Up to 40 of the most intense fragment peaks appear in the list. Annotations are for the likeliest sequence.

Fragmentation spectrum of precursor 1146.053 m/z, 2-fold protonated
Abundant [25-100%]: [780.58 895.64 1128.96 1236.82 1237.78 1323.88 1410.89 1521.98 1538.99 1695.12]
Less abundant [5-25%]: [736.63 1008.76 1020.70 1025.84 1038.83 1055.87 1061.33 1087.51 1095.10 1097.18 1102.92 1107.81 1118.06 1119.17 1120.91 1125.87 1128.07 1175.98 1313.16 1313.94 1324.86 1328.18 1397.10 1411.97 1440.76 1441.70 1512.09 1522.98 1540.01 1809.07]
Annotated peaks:
780.58,y8+
895.64,y9+
1008.76,y10+
1236.82,y12+
1323.88,y13+
1410.89,y14+
1538.99,y15+
1695.12,y17+
1809.07,y18+
1025.84,y21++
1061.33,y22++
1055.87,b12+
1397.10,b15+
1512.09,b16+
1521.98,y15-NH3+
736.63,b9-NH3+
1038.83,b12-NH3+
1237.78,y12+ isotope
1324.86,y13+ isotope
1411.97,y14+ isotope
1522.98,y15-NH3+ isotope
1540.01,y15+ isotope
Rank 1: GLAAGLNGVQSSPMIDGEGFDGAK
ID confidence: 90%
Calculated monoisotopic mass: 2290.0900 Da; Backbone bonds with an ion: 11 of 23; Observed mass: 2290.091 Da

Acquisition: The biological source of the sample is Selaginella moellendorffii. Sample details: run type: fraction series; material: green tissue; extract: native protein extract, size exclusion chromatography; fraction: SEC fraction 26. Digestion enzyme: trypsin. Instrument: Orbitrap Fusion Lumos. Fragment masses are of low resolution, good to about 0.5 m/z.